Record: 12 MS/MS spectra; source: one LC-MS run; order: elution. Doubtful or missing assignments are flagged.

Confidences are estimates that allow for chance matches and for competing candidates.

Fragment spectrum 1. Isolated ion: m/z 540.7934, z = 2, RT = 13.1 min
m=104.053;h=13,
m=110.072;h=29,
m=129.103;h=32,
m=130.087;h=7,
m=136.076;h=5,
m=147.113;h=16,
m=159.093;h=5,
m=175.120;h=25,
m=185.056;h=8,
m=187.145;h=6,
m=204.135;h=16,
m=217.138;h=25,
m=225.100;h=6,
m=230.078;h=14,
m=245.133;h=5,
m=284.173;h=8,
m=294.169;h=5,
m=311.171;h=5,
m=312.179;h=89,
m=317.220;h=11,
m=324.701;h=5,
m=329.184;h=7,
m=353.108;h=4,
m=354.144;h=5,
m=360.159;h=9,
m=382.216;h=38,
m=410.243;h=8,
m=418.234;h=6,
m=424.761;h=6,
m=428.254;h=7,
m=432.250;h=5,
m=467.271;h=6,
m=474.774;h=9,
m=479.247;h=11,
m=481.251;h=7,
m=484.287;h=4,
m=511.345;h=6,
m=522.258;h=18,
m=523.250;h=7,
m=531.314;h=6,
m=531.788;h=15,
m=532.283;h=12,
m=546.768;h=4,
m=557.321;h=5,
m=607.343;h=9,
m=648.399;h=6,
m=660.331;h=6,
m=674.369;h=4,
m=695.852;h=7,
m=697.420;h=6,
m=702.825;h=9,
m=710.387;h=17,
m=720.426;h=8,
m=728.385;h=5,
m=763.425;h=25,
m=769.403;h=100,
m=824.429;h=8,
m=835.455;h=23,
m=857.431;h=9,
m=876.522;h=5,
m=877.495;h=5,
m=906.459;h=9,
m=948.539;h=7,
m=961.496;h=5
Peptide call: MLDLKGTSSK as its M+1 isotope (prob. 99%)
Bonds covered: 6 of 9; Residues the ladder does not order: G6-S9
Fragment ions: 147.113 -> y1; 479.247 -> y5; 607.343 -> y6; 720.426 -> y7; 835.455 -> y8; 418.234 -> y8 2+; 948.539 -> y9; 474.774 -> y9 2+; 245.133 -> b2; 360.159 -> b3; 129.103 -> y1-H2O; 130.087 -> y1-NH3; 217.138 -> a2; 104.053 -> immonium M

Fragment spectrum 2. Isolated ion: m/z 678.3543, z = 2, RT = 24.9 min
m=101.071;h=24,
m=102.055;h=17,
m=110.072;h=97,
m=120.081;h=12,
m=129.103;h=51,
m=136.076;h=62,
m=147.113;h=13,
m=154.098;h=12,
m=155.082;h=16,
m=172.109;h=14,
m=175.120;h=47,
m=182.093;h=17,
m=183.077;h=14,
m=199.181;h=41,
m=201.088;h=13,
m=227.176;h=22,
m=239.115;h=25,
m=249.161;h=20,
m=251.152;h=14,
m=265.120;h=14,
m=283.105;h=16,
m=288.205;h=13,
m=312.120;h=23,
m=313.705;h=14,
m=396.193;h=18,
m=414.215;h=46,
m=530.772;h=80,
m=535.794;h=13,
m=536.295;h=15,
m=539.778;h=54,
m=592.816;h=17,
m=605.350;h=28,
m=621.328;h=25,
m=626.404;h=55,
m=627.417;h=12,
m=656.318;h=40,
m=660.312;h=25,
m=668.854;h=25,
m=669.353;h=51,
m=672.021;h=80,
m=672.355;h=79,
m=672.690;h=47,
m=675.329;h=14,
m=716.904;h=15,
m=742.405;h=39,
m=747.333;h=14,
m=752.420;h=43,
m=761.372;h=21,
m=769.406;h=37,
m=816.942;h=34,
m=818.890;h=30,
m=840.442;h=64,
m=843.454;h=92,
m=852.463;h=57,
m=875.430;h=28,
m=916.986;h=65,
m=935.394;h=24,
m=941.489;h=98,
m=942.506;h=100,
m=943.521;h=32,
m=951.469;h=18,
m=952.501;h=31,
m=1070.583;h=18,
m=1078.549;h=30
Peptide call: YLHTALGYNFR as its M+1 isotope (prob. 99%)
Bonds covered: 6 of 10; Residues the ladder does not order: Y1-L2, G7-F10
Fragment ions: 175.120 -> y1; 656.318 -> y5; 769.406 -> y6; 840.442 -> y7; 941.489 -> y8; 1078.549 -> y9; 539.778 -> y9 2+; 414.215 -> b3; 530.772 -> y9-H2O 2+; 249.161 -> a2; 110.072 -> immonium H; 120.081 -> immonium F; 136.076 -> immonium Y

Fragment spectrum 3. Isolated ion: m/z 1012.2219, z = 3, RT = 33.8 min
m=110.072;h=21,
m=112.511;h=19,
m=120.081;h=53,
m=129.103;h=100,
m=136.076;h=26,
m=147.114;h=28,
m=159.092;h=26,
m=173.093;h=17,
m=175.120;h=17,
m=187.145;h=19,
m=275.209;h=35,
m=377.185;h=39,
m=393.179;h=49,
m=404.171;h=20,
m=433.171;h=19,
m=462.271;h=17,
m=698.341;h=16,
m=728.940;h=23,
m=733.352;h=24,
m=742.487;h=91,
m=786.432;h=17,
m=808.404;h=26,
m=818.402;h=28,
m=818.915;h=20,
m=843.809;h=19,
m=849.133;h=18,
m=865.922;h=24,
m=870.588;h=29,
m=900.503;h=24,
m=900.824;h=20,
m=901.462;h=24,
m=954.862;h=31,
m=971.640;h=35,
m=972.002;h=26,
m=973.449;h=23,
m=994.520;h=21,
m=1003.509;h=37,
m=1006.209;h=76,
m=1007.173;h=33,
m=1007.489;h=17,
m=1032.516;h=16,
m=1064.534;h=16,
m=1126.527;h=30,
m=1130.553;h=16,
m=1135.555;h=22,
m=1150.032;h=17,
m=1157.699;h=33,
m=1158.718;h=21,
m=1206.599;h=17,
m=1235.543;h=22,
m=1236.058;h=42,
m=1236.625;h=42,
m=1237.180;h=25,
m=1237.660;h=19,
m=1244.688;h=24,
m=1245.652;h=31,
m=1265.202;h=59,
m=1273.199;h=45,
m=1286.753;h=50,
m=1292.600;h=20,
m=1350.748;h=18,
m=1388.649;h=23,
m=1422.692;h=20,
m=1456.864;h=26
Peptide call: ATFGIGP[Oxidation]GDKATFDALGIEWTKPVGTIKK (prob. 65%)
Fragment ions: 147.114 -> y1; 275.209 -> y2; 742.487 -> y7; 870.588 -> y8; 971.640 -> y9; 1157.699 -> y10; 1286.753 -> y11; 1456.864 -> y13; 728.940 -> y13 2+; 1244.688 -> y23 2+; 1273.199 -> y24 2+; 954.862 -> y27 3+; 173.093 -> b2; 377.185 -> b4; 733.352 -> b15 2+; 818.402 -> b17 2+; 1032.516 -> b20 2+; 129.103 -> y1-H2O; 1236.625 -> b24-NH3 2+; 1006.209 -> prec-H2O 3+; 120.081 -> immonium F; 159.092 -> immonium W

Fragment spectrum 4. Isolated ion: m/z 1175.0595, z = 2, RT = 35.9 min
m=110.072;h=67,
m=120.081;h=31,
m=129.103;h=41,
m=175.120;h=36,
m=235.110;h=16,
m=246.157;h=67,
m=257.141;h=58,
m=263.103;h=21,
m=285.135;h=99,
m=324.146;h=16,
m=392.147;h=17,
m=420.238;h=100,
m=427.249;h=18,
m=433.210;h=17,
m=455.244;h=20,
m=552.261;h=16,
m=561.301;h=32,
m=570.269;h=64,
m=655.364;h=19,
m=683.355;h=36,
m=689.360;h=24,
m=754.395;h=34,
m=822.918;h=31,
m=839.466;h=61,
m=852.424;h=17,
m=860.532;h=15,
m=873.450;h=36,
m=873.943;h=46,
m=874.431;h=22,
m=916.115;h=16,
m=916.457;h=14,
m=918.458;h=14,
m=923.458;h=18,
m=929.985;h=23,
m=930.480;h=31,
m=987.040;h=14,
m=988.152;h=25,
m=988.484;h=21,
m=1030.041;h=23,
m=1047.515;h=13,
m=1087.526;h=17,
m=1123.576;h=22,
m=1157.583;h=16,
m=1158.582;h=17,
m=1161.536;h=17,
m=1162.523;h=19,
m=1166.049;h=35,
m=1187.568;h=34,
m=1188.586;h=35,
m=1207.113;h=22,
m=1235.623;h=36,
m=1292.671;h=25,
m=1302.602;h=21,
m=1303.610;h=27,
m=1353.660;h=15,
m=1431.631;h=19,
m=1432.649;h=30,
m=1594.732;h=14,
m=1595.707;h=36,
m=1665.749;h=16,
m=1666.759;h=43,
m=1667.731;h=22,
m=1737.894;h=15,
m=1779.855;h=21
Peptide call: HFGLDIAYEDTYAYSLQDAR as its M+1 isotope (prob. 99%)
Bonds covered: 13 of 19; Residues the ladder does not order: H1-F2, G3-L4, T11-Y12, S15-D18
Fragment ions: 175.120 -> y1; 246.157 -> y2; 689.360 -> y6; 852.424 -> y7; 923.458 -> y8; 1187.568 -> y10; 1302.602 -> y11; 1431.631 -> y12; 1665.749 -> y14; 285.135 -> b2; 455.244 -> b4; 570.269 -> b5; 683.355 -> b6; 754.395 -> b7; 1161.536 -> b10; 324.146 -> b3-H2O; 552.261 -> b5-H2O; 257.141 -> a2; 427.249 -> a4; 655.364 -> a6; 1166.049 -> prec-NH3 2+; 235.110 -> internal AY; 433.210 -> internal FGLD; 110.072 -> immonium H; 120.081 -> immonium F; 1303.610 -> y11 isotope; 1666.759 -> y14 isotope

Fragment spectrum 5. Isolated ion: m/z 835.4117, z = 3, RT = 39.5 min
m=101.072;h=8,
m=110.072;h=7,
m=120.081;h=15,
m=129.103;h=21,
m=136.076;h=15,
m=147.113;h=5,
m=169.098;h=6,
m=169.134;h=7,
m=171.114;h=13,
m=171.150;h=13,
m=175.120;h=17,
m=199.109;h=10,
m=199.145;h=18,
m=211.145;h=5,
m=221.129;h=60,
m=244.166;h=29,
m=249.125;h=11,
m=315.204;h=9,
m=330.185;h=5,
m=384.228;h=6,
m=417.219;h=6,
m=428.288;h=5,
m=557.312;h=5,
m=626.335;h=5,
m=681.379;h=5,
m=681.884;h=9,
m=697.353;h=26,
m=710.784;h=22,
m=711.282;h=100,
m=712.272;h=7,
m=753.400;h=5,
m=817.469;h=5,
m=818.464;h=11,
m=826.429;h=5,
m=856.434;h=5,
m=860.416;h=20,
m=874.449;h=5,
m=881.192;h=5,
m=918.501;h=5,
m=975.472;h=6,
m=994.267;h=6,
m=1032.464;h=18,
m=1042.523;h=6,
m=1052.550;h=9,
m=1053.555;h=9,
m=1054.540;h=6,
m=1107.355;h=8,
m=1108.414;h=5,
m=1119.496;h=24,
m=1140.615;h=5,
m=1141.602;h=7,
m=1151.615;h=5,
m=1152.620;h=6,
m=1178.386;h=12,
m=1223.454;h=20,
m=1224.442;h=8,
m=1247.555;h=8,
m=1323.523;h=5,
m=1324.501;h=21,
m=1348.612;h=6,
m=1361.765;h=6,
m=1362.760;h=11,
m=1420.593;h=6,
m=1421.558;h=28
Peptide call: VVMSPSATTPALTQSGDYPMFFR as its M+1 isotope (prob. 99%)
Bonds covered: 11 of 22; Residues the ladder does not order: P5-A11, G16-D17, P19-F22
Fragment ions: 175.120 -> y1; 697.353 -> y5; 860.416 -> y6; 1032.464 -> y8; 1119.496 -> y9; 1247.555 -> y10; 1348.612 -> y11; 199.145 -> b2; 330.185 -> b3; 417.219 -> b4; 1042.523 -> b11; 856.434 -> b9-H2O; 171.150 -> a2; 101.072 -> immonium Q; 120.081 -> immonium F; 136.076 -> immonium Y

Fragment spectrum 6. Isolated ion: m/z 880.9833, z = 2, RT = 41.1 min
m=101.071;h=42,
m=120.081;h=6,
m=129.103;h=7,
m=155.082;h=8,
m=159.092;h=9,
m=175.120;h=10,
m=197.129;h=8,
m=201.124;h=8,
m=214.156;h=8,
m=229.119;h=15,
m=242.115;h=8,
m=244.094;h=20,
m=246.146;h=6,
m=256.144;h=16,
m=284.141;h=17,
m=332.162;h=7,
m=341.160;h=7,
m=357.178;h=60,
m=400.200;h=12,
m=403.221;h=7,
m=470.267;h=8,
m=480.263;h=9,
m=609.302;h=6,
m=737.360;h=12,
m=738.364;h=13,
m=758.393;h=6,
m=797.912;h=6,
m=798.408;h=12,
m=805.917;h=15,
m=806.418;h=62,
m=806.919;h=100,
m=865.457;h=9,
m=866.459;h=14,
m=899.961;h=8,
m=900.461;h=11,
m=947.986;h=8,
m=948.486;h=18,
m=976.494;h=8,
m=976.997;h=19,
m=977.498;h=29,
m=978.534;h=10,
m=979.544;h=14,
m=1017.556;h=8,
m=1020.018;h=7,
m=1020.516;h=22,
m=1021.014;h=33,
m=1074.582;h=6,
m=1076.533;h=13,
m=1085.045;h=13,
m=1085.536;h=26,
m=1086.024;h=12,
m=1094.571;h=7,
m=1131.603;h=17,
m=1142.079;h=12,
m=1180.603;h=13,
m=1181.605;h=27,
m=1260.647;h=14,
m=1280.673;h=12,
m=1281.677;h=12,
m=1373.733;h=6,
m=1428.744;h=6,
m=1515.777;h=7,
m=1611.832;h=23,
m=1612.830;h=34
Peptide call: ATTLLEGGPLFSVAPMR as its M+1 isotope (prob. 90%)
Bonds covered: 6 of 16; Residues the ladder does not order: A1-L4, P9-M16
Fragment ions: 175.120 -> y1; 1017.556 -> y9; 1074.582 -> y10; 1131.603 -> y11; 1260.647 -> y12; 1373.733 -> y13; 155.082 -> b2-H2O; 246.146 -> a3; 120.081 -> immonium F

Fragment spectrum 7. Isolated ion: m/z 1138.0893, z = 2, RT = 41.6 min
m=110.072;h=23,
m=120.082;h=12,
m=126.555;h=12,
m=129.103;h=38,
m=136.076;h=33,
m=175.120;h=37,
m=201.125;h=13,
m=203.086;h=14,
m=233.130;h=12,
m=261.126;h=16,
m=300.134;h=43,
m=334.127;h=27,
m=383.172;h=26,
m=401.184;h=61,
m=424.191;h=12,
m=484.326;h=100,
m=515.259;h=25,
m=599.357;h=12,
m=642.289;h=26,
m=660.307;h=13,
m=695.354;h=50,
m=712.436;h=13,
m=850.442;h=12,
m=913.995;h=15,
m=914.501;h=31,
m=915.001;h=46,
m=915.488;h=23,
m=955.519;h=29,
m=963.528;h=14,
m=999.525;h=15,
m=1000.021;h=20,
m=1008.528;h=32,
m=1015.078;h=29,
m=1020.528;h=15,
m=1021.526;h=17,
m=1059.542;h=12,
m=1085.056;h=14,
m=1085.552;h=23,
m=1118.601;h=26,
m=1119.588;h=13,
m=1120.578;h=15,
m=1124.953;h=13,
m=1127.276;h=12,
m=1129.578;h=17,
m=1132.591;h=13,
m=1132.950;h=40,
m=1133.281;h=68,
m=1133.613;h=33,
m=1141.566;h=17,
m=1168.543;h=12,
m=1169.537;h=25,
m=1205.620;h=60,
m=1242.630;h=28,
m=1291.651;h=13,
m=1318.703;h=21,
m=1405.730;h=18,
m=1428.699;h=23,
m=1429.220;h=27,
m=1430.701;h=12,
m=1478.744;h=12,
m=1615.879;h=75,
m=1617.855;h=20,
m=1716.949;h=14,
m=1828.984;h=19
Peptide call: SATPW[Oxidation]TPLSISYGADLDPVIR (prob. 65%); or SATP[Oxidation]WTPLSISYGADLDPVIR (prob. 10%)
The site of the modification is ambiguous.
Fragment ions for the first candidate: 175.120 -> y1; 484.326 -> y4; 599.357 -> y5; 712.436 -> y6; 955.519 -> y9; 1118.601 -> y10; 1205.620 -> y11; 1318.703 -> y12; 1405.730 -> y13; 1615.879 -> y15; 1716.949 -> y16; 1008.528 -> y18 2+; 660.307 -> b6; 850.442 -> y16-NH3 2+; 999.525 -> y18-H2O 2+; 1000.021 -> y18-NH3 2+; 1085.552 -> y20-H2O 2+; 642.289 -> b6-H2O; 1430.701 -> b14-H2O; 1129.578 -> prec-NH3 2+; 383.172 -> internal TPW[Oxidation]-H2O; 401.184 -> internal TPW[Oxidation]; 136.076 -> immonium Y

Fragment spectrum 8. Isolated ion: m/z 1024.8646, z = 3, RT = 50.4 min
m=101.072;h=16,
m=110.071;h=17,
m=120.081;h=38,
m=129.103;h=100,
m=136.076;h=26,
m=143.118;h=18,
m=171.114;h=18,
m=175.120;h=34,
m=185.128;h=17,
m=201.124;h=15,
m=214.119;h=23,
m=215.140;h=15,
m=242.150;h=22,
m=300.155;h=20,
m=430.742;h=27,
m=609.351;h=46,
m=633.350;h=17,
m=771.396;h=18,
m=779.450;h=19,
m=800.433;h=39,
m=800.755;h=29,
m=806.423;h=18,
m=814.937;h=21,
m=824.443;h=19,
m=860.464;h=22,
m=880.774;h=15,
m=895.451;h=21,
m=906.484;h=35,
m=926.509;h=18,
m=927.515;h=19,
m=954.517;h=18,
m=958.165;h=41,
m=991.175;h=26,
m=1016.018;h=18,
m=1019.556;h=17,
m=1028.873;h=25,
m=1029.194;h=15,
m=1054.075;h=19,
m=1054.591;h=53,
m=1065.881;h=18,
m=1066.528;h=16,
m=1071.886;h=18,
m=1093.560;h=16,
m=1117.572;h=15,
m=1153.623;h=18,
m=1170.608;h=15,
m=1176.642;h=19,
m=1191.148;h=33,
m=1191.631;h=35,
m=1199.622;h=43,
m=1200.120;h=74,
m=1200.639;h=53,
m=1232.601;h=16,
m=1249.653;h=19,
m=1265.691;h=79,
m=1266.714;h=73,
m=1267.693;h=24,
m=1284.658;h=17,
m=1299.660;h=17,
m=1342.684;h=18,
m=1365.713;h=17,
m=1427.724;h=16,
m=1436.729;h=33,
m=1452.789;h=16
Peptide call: EGIEYEMIPGITSSISVPEIFGIPVTHR as its M+1 isotope (prob. 85%)
Bonds covered: 8 of 27; Residues the ladder does not order: E1-I3, E4-I8, P9-I11, T12-V17, P18-I20, G22-I23, P24-H27
Fragment ions: 175.120 -> y1; 609.351 -> y5; 779.450 -> y7; 926.509 -> y8; 1265.691 -> y11; 633.350 -> y11 2+; 1054.075 -> y20 2+; 300.155 -> b3; 1232.601 -> b11; 110.071 -> immonium H; 120.081 -> immonium F; 136.076 -> immonium Y; 927.515 -> y8 isotope

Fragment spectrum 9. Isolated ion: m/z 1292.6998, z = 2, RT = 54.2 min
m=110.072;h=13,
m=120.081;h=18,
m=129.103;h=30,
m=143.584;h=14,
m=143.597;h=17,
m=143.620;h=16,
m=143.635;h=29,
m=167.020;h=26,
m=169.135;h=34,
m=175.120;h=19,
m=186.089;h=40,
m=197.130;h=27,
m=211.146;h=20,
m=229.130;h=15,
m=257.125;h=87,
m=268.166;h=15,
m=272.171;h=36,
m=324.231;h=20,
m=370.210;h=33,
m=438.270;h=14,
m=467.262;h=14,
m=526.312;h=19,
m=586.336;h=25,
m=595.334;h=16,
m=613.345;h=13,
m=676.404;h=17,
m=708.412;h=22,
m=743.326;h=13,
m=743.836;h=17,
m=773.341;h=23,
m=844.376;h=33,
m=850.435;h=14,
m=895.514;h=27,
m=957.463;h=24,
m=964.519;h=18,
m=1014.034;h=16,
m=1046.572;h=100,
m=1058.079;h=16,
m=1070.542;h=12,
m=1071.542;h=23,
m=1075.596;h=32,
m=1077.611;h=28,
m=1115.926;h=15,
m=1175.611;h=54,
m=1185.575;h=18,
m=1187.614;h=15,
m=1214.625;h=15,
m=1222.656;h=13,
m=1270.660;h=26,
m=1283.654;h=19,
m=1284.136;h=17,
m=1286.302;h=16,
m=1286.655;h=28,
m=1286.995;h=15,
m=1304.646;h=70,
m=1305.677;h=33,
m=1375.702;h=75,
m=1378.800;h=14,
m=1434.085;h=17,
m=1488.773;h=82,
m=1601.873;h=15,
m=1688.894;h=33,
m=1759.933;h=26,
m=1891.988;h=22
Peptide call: NAALPILMASILAEEPVTYTNVPR as its M+1 isotope (prob. 99%)
Bonds covered: 16 of 23; Residues the ladder does not order: N1-A2, I6-M8, P16-V17, T18-Y19, T20-V22
Fragment ions: 175.120 -> y1; 272.171 -> y2; 586.336 -> y5; 850.435 -> y7; 1046.572 -> y9; 1175.611 -> y10; 1304.646 -> y11; 1375.702 -> y12; 1488.773 -> y13; 1601.873 -> y14; 1688.894 -> y15; 1759.933 -> y16; 186.089 -> b2; 257.125 -> b3; 370.210 -> b4; 467.262 -> b5; 895.514 -> b9; 1286.655 -> y11-H2O; 676.404 -> b7-NH3; 964.519 -> b10-H2O; 1077.611 -> b11-H2O; 229.130 -> a3; 169.135 -> internal PV-CO; 197.130 -> internal PV; 211.146 -> internal LP; 324.231 -> internal LPI; 526.312 -> internal PILMA; 613.345 -> internal PILMAS

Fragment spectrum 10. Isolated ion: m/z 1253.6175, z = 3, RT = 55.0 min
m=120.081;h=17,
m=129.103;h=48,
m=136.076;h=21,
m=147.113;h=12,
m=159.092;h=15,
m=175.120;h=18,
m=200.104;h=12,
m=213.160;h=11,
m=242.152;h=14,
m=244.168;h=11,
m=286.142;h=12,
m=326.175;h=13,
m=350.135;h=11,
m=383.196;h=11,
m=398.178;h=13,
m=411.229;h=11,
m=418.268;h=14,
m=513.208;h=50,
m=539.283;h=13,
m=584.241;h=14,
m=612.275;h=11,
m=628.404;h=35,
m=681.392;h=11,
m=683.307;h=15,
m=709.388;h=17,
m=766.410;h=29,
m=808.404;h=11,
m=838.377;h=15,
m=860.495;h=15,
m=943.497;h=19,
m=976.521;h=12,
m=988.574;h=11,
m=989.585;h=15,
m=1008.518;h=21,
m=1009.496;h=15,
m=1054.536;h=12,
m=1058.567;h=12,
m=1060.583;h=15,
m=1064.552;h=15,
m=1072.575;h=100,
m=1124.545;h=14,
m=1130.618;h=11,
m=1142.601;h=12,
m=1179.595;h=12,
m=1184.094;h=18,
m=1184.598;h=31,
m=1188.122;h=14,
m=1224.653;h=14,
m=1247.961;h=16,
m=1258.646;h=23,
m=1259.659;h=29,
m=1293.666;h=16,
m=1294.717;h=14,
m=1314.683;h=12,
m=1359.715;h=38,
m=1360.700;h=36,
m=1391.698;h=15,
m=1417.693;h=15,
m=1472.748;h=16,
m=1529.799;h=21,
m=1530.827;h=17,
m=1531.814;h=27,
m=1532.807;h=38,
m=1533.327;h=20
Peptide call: VDAYYAPALEQGLPWN[Deamidated]DPDIGITWPDMTPILSAK (prob. 45%); or VDAYYAPALEQGLPWNDPDIGITWPDMTPILSAK as its M+1 isotope (prob. 40%)
The 1 Da shift has two readings: isotope or deamidation.
Fragment ions for the first candidate: 147.113 -> y1; 418.268 -> y4; 628.404 -> y6; 860.495 -> y8; 1072.575 -> y10; 1258.646 -> y11; 1359.715 -> y12; 1529.799 -> y14; 1184.598 -> y21 2+; 286.142 -> b3; 612.275 -> b5; 683.307 -> b6; 1391.698 -> b13; 129.103 -> y1-H2O; 1247.961 -> prec-NH3 3+; 326.175 -> internal PDI; 350.135 -> internal DAY; 383.196 -> internal PDIG; 411.229 -> internal PALE; 539.283 -> internal PALEQ; 136.076 -> immonium Y; 159.092 -> immonium W; 1259.659 -> y11 isotope

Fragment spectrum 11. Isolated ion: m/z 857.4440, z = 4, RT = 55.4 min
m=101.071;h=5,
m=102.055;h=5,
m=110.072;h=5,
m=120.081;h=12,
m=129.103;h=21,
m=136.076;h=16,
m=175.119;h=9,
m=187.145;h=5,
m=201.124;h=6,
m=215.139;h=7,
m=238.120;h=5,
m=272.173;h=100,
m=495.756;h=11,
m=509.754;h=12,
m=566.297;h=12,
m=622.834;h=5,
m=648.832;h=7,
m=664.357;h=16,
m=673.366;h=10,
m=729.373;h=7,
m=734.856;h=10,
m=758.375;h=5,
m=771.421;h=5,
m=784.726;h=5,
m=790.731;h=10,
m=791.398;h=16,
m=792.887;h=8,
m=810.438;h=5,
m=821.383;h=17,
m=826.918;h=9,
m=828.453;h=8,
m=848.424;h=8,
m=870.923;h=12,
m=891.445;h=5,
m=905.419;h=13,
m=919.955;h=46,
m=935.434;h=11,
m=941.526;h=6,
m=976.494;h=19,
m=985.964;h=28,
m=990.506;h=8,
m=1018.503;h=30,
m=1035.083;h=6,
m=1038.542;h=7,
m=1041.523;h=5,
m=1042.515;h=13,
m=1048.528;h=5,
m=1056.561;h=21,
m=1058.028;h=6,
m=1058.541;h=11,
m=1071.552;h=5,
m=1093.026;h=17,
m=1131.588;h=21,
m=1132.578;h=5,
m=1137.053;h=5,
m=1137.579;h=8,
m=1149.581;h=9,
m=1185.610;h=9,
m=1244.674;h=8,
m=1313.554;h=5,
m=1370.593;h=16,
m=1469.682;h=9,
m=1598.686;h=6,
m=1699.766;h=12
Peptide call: ESGVKDIVLDPGTYIGEAIGDTMDNFIMIRR as its M+1 isotope (prob. 99%)
Bonds covered: 15 of 30; Residues the ladder does not order: E1-V4, K5-I7, G12-T13, G20-D21, T22-R30
Fragment ions: 175.119 -> y1; 648.832 -> y10 2+; 734.856 -> y12 2+; 791.398 -> y13 2+; 826.918 -> y14 2+; 891.445 -> y15 2+; 919.955 -> y16 2+; 976.494 -> y17 2+; 1058.028 -> y18 2+; 1137.053 -> y20 2+; 758.375 -> y20 3+; 790.731 -> y21 3+; 1018.503 -> y27 3+; 729.373 -> b7; 828.453 -> b8; 941.526 -> b9; 1056.561 -> b10; 810.438 -> b8-H2O; 1038.542 -> b10-H2O; 102.055 -> a1; 120.081 -> immonium F; 136.076 -> immonium Y

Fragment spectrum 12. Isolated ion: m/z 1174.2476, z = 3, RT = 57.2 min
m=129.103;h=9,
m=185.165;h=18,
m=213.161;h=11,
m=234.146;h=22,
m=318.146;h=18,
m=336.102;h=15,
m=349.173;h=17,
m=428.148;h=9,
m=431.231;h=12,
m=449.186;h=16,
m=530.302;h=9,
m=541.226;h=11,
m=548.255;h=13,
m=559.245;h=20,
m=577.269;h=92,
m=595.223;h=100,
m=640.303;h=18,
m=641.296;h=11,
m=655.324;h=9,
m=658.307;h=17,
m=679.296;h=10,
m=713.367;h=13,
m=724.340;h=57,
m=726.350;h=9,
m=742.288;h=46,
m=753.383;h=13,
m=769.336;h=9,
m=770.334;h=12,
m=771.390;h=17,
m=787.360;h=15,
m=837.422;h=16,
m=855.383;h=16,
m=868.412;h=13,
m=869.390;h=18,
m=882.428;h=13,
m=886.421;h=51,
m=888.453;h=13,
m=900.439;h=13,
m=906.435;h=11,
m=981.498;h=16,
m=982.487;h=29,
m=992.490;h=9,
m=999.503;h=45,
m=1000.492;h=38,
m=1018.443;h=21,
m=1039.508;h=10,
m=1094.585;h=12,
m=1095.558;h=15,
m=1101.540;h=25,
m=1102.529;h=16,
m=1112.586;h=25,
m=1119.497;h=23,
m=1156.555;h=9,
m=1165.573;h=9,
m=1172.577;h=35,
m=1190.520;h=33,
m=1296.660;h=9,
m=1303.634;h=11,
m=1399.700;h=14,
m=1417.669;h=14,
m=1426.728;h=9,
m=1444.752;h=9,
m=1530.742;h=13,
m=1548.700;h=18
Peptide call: VIDDNTIDIITTEP[Oxidation]YGLVMNLATYIFPMDSK as its M+2 isotope (prob. 65%); or VIDDNTIDIITTEPYGLVM[Oxidation]NLATYIFPMDSK as its M+2 isotope (prob. 25%)
The site of the modification is ambiguous.
Fragment ions for the first candidate: 234.146 -> y2; 349.173 -> y3; 577.269 -> y5; 724.340 -> y6; 837.422 -> y7; 1000.492 -> y8; 1101.540 -> y9; 1172.577 -> y10; 1399.700 -> y12; 1530.742 -> y13; 213.161 -> b2; 658.307 -> b6; 771.390 -> b7; 886.421 -> b8; 999.503 -> b9; 1112.586 -> b10; 129.103 -> y1-H2O; 640.303 -> b6-H2O; 753.383 -> b7-H2O; 868.412 -> b8-H2O; 869.390 -> b8-NH3; 981.498 -> b9-H2O; 982.487 -> b9-NH3; 1094.585 -> b10-H2O; 1095.558 -> b10-NH3; 1296.660 -> b12-H2O; 185.165 -> a2

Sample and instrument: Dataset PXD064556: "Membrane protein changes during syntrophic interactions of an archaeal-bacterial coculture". Species listed for the study: Nitratidesulfovibrio vulgaris str. Hildenborough and Methanococcus maripaludis S2. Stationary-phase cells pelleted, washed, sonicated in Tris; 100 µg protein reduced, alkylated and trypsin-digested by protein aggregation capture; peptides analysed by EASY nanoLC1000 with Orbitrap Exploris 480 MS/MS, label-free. Conditions of this sample: material: whole cells; medium: CCMA medium, anaerobic, 37 °C; time: stationary phase. The protein sample was treated with trypsin for digestion. The fragmentation method was HCD, and the measurements were made on Orbitrap Exploris 480.